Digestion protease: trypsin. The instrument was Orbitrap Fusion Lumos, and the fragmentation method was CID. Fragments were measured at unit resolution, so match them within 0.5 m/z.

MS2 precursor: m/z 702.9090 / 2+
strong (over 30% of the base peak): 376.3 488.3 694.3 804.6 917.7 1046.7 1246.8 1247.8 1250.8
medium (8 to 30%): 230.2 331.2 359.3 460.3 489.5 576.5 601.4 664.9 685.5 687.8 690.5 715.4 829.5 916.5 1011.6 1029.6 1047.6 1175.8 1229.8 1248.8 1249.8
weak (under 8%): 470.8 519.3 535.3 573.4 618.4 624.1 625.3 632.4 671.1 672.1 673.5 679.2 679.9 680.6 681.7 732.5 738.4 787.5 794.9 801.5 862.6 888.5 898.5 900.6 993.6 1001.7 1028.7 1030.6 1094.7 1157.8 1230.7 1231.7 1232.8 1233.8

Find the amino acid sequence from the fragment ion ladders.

The precursor at m/z 702.9090 with charge 2+ has a neutral mass of 1403.803 Da.

Reading the y ions from the C-terminus, with water plus a proton (19.018) as the start:
y1 376.3: +357.3 = K(+229.16)
y2 489.5: +113.2 = L/I
y3 576.5: +87.0 = S
y4 690.5: +114.0 = N
y5 804.6: +114.1 = N
y6 917.7: +113.1 = L/I
y7 1046.7: +129.0 = E
How far from the last y ion to MH+? 358.1 = E with the terminal +229.16

In the b series, reading runs from the N-terminus and begins at a proton (1.007):
b1 359.3: +358.3 = E with the terminal +229.16
b2 488.3: +129.0 = E
b3 601.4: +113.1 = L/I
b4 715.4: +114.0 = N
b5 829.5: +114.1 = N
b6 916.5: +87.0 = S
b7 1029.6: +113.1 = L/I
What remains between the final b ion and the whole peptide (MH+, less water)? 357.2 = K(+229.16)

Record: peptide (tmt)-EELNNSLK(tmt), matched; mass 1403.803 Da, calculated. The ladders do not distinguish L from I.

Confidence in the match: 99%
Assignments: 376.3 = y1, 489.5 = y2, 576.5 = y3, 690.5 = y4, 804.6 = y5, 917.7 = y6, 1046.7 = y7, 359.3 = b1, 488.3 = b2, 601.4 = b3, 715.4 = b4, 829.5 = b5, 916.5 = b6, 1029.6 = b7, 673.5 = y4-NH3, 787.5 = y5-NH3, 900.6 = y6-NH3, 1028.7 = y7-H2O, 898.5 = b6-H2O, 1011.6 = b7-H2O, 331.2 = a1, 460.3 = a2, 573.4 = a3, 801.5 = a5, 888.5 = a6, 1001.7 = a7, 694.3 = parent-H2O²⁺, 1030.6 = b7+i, 1047.6 = y7+i